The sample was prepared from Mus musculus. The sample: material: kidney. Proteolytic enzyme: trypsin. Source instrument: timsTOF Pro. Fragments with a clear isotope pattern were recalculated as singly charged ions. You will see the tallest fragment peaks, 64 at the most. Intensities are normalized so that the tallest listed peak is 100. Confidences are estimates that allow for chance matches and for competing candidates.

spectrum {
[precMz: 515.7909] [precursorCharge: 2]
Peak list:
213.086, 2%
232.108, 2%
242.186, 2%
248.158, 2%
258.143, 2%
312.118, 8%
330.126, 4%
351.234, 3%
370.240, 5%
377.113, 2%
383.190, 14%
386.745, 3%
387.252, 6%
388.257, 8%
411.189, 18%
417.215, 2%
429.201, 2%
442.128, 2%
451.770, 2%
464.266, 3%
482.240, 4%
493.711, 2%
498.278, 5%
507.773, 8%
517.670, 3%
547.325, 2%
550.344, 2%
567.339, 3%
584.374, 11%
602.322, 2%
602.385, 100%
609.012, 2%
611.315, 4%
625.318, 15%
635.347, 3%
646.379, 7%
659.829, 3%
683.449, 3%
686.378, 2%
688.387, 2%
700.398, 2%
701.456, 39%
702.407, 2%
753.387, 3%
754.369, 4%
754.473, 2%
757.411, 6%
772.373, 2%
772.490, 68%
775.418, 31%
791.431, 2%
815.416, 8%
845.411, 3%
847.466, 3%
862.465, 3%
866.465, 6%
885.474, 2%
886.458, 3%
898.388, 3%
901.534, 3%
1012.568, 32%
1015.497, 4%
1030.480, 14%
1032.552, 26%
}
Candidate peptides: {"EEAVK(+86.04)QLK": "90%"}
Modifications: hydroxyisobutyrylation on K5
Calculated mass: 1029.5706 Da
Share of listed intensity explained: 54%
Protein: Myosin-14 (Myh14, Q6URW6)
Protein positions: 1662-1669
Taxon: Mus musculus
Measured neutral mass: 1029.567 Da
Fragment matches:
242.186	y2-H2O
312.118	b3-H2O
330.126	b3
351.234	y5^2+
386.745	y6^2+
388.257	y3
411.189	b4-H2O
429.201	b4
584.374	y4-H2O
602.385	y4
625.318	b5-H2O
701.456	y5
753.387	b6-H2O
754.369	b6-NH3
772.490	y6
866.465	b7-H2O
901.534	y7